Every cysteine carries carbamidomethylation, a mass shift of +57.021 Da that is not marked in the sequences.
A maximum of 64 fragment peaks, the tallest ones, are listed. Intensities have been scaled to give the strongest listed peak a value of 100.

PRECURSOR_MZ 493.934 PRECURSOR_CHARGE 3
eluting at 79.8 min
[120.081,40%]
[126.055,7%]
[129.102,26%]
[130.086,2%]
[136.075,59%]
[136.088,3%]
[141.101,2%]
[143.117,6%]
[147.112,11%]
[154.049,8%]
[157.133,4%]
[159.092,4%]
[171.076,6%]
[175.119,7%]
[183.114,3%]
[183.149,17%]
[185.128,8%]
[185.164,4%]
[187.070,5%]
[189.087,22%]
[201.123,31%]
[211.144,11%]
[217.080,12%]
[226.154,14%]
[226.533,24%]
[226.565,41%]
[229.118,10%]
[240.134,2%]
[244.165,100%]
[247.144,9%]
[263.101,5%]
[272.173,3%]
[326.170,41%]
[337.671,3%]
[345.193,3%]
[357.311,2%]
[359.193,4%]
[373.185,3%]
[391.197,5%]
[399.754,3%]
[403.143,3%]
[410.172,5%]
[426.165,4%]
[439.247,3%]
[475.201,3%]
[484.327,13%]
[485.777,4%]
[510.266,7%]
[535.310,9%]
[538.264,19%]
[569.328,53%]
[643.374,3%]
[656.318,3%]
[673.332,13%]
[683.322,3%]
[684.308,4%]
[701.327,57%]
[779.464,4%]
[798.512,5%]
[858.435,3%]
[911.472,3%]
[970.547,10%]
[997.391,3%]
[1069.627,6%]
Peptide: KFDFYPLPLDPK
ID confidence: firm, 99%
Runners-up: none close
PTMs: none; Molecular formula: C74H106N14O18; Monoisotopic mass: 1478.7810 Da; Intensity explained: 67%; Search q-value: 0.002; Protein match: ABC-type sugar transport system, periplasmic component (Ferpe_0452, H9UAP9); Protein positions: 283-294; Organism: Fervidobacterium pennivorans; Cleavage: one end was not made by the enzyme
Interpreted peaks: 120.081 [Imm-F] | 129.102 [y1-H2O] | 130.086 [y1-NH3] | 136.075 [Imm-Y] | 147.112 [y1] | 183.149 [int. PL-CO] | 201.123 [int. LD-CO] | 211.144 [int. PL] | 226.154 [y2-H2O] | 229.118 [int. LD] | 244.165 [y2] | 263.101 [int. FD] | 326.170 [int. PLD] | 359.193 [y3] | 373.185 [b3-H2O] | 391.197 [b3] | 410.172 [int. FDF] | 426.165 [int. DFY] | 538.264 [b4] | 569.328 [y5] | 673.332 [a5] | 683.322 [b5-H2O] | 684.308 [b5-NH3] | 701.327 [b5] | 779.464 [y7] | 911.472 [b7]

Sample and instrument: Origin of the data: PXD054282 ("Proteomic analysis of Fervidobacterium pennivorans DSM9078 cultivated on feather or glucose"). In terms of species, the sample is from Fervidobacterium pennivorans DSM 9078. Sample conditions: strain: DSM 9078; genome: CP003260. The peptides come from proteins digested with trypsin. The spectra were recorded on Orbitrap Exploris 480.